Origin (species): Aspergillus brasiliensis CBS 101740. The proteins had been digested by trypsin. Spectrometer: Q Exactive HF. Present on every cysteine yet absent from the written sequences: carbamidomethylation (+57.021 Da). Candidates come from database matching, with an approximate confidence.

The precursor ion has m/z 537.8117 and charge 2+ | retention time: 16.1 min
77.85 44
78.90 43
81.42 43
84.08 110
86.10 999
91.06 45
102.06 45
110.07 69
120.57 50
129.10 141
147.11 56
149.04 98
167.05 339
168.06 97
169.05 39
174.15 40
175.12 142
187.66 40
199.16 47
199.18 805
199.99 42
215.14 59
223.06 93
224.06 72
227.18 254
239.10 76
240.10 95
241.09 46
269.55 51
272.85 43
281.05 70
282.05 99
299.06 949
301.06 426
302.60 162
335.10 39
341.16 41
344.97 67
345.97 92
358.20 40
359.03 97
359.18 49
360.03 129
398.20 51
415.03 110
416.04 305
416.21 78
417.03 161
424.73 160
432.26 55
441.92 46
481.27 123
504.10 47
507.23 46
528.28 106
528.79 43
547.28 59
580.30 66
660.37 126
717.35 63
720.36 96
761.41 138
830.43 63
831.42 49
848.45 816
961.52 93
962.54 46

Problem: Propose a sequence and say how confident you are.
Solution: ILSTLDREK, confident

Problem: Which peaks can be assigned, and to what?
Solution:
- immonium K-NH3, 84.08
- immonium L/I, 86.10
- immonium E, 102.06
- y1-H2O, 129.10
- y1, 147.11
- a2, 199.18
- internal-TL, 215.14
- b2, 227.18
- y7-NH3++, 416.21
- y7++, 424.73
- y3, 432.26
- y8++, 481.27
- y4, 547.28
- y5, 660.37
- y6, 761.41
- y7-H2O, 830.43
- y7-NH3, 831.42
- y7, 848.45
- y8, 961.52